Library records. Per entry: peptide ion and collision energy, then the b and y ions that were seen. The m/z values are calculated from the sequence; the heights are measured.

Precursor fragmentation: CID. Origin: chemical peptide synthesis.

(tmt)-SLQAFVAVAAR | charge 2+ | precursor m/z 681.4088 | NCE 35
246.156; 2 "y(2)"
317.193; 42 "y(3)"
367.221; 7 "y(7)^2+"
402.740; 16 "y(8)^2+"
416.262; 17 "y(4)"
430.286; 28 "b(2)"
466.769; 1 "y(9)^2+"
487.299; 22 "y(5)"
558.345; 60 "b(3)"
586.367; 39 "y(6)"
629.382; 57 "b(4)"
733.436; 45 "y(7)"
776.450; 86 "b(5)"
804.473; 58 "y(8)"
875.519; 50 "b(6)"
932.531; 73 "y(9)"
946.556; 72 "b(7)"
1045.624; 100 "b(8)"
1116.661; 36 "b(9)"
1187.699; 30 "b(10)"

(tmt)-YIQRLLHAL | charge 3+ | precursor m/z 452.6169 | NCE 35
203.139; 6 "y(2)"
340.198; 2 "y(3)"
395.742; 6 "b(4)^2+"
508.826; 32 "b(6)^2+"
577.356; 100 "b(7)^2+"
612.874; 22 "b(8)^2+"

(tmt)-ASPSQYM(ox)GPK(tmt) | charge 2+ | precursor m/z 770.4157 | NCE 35
301.207; 53 "b(1)"
376.276; 20 "y(1)"
388.239; 100 "b(2)"
420.728; 1 "y(5)^2+"
473.328; 47 "y(2)"
484.757; 2 "y(6)^2+"
485.292; 4 "b(3)"
528.273; 4 "y(7)^2+"
530.350; 86 "y(3)"
572.324; 15 "b(4)"
576.800; 27 "y(8)^2+"
620.316; 32 "y(9)^2+"
677.385; 36 "y(4)"
700.383; 42 "b(5)"
840.449; 35 "y(5)"
863.446; 45 "b(6)"
968.507; 10 "y(6)"
1010.481; 34 "b(7)"
1055.539; 7 "y(7)"
1067.503; 21 "b(8)"
1152.592; 88 "y(8)"
1164.556; 4 "b(9)"
1239.624; 56 "y(9)"

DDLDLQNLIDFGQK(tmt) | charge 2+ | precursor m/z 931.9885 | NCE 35
344.145; 3 "b(3)"
376.276; 28 "y(1)"
459.172; 5 "b(4)"
504.334; 11 "y(2)"
525.313; 1 "y(7)^2+"
561.356; 54 "y(3)"
572.256; 12 "b(5)"
582.335; 2 "y(8)^2+"
646.364; 3 "y(9)^2+"
700.315; 14 "b(6)"
702.906; 6 "y(10)^2+"
708.424; 51 "y(4)"
760.420; 2 "y(11)^2+"
814.358; 14 "b(7)"
816.962; 10 "y(12)^2+"
823.451; 100 "y(5)"
874.475; 5 "y(13)^2+"
936.535; 3 "y(6)"
1040.526; 40 "b(9)"
1049.619; 16 "y(7)"
1155.553; 16 "b(10)"
1163.662; 43 "y(8)"
1291.721; 17 "y(9)"
1302.621; 28 "b(11)"
1359.643; 7 "b(12)"
1404.805; 3 "y(10)"
1487.701; 28 "b(13)"
1519.832; 2 "y(11)"
1632.916; 2 "y(12)"